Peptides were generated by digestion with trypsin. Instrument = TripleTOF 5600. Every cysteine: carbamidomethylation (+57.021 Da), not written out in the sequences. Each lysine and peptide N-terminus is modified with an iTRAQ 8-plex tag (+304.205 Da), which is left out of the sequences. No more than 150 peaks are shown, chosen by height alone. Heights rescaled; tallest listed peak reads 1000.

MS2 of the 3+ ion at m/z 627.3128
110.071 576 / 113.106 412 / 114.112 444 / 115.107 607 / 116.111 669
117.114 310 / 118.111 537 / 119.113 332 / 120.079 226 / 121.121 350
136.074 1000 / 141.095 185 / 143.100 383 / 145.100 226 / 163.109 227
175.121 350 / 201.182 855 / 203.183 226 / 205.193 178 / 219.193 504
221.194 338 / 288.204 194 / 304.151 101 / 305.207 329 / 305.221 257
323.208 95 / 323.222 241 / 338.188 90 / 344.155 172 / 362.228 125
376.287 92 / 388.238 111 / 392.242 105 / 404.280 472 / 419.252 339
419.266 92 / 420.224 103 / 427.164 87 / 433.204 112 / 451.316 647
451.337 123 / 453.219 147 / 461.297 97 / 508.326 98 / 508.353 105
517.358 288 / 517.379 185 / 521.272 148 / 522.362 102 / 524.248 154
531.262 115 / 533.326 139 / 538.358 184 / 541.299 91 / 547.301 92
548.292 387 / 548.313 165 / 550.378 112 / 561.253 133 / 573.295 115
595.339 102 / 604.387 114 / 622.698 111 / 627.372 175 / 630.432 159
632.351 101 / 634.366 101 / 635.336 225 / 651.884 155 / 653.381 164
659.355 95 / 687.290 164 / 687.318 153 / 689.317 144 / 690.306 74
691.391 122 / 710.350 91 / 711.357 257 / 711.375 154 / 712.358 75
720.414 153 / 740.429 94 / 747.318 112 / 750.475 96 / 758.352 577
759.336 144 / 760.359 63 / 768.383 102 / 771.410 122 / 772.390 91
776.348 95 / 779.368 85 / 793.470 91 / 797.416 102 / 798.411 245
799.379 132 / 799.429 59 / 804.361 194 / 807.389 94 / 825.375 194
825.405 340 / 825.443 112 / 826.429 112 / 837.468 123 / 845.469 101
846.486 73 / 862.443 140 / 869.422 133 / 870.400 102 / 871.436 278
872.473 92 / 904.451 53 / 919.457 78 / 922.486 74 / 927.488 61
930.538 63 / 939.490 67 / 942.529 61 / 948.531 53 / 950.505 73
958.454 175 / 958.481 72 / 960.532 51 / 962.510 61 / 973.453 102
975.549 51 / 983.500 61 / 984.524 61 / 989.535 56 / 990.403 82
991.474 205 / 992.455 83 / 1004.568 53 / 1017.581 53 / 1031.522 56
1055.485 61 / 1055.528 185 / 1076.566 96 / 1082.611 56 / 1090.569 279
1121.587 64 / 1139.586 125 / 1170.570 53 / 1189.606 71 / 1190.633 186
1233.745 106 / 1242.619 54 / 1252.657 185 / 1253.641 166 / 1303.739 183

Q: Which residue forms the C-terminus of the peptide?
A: Arginine, i.e. R.

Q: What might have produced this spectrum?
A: NEYNPSIAYAYDR
Est. probability: 99%

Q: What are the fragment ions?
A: y1+ 175.121; y3+ 453.219; y4+ 524.248; y5+ 687.318; y5++ 344.155; y6+ 758.352; y7+ 871.436; y8+ 958.454; y9+ 1055.528; b1+ 419.252; b2+ 548.292; b3+ 711.357; b4+ 825.405; b2-NH3+ 531.262; b4-H2O+ 807.389; b5-H2O+ 904.451; b6-H2O+ 991.474; b6-NH3+ 992.455; a4+ 797.416; Imm-Y 136.074; reporter ion 113.106; reporter ion 114.112; reporter ion 115.107; reporter ion 116.111; reporter ion 117.114; reporter ion 118.111; reporter ion 119.113; reporter ion 121.121; b3+ M+1 712.358

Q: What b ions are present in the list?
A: b1, b2, b3 and b4.

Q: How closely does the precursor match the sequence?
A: Taking 627.3091 as the calculated m/z, the error equals +5.9 ppm.

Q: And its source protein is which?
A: Kinesin motor domain-containing protein (Ahy_B06g080121, A0A444YH50), residues 108 to 120; the same sequence is also encoded elsewhere (other genes: 1).

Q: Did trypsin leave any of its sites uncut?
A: There are none.